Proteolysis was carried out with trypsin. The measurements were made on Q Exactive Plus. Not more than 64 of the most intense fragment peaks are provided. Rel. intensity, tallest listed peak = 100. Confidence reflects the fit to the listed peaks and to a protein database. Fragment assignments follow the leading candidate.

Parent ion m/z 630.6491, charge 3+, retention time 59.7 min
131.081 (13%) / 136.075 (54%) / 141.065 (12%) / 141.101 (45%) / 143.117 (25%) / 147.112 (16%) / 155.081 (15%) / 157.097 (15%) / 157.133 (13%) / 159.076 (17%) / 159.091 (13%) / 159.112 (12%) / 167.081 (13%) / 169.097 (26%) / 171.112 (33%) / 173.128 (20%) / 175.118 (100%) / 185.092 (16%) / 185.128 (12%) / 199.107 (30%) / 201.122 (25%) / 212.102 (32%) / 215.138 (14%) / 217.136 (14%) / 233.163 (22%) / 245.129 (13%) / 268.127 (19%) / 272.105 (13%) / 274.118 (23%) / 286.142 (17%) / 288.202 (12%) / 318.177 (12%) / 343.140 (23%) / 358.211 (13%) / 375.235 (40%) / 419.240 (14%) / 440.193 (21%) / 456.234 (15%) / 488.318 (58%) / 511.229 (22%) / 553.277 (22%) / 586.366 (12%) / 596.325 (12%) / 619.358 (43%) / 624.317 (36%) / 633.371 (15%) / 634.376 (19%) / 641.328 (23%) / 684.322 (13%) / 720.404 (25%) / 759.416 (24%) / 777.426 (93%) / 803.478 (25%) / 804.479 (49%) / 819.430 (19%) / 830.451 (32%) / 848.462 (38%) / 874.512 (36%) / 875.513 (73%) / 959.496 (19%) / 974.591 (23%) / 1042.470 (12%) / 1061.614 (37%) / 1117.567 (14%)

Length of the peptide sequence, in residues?
18 residues in total.

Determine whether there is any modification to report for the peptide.
Modifications to report: none.

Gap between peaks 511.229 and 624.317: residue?
Here the gap is 113.088, a match for leucine or isoleucine (L/I) with its residue mass of 113.084.

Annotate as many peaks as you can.
y1 175.118, y3 375.235, y4 488.318, y5 619.358, y6 720.404, y7 777.426, y8 848.462, b2 169.097, b5 511.229, b6 624.317, b10 1042.470, y3-NH3 358.211, y7-H2O 759.416, y8-H2O 830.451, y9-H2O 959.496, y11-H2O 1117.567, a2 141.101, a6 596.325, int PNM 343.140, int PPNM 440.193, int PPNMI 553.277, int PPNMIM 684.322

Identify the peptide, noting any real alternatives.
APPNMIMGTEAGTMLTVR, probability 99%